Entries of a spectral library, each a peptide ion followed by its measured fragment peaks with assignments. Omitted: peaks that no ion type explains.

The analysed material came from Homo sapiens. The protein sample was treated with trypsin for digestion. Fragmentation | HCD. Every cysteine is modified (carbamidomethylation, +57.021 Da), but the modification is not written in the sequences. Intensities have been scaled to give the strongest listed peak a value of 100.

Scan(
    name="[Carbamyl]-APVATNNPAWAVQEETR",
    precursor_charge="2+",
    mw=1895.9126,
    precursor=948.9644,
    x=np.array([169.10,169.13,175.12,197.13,212.10,240.10,258.11,268.17,276.17,283.18,311.17,330.14,369.21,382.21,405.21,426.21,465.25,483.26,485.25,534.26,569.30,580.27,597.30,662.31,761.38,832.42,883.44,1018.50,1089.53,1186.59,1300.63,1414.67,1515.72,1586.76]),
    intensity=np.array([6,17,22,18,13,5,6,26,18,8,18,4,10,7,8,5,5,4,18,10,4,12,13,17,17,39,6,30,12,100,16,19,27,20]),
    ion=["int. PA","int. PV-CO","y1","int. PV","b2","int. QE-H2O","int. QE","int. PVA","y2","a3","b3","int. TNN","int. PVAT","b4","y3","int. PAWA","b5-H2O","b5","int. WAVQ","y4","a6","b6-NH3","b6","y5","y6","y7","y16-NH3 2+","y8","y9","y10","y11","y12","y13","y14"]
)
Reliability: 99%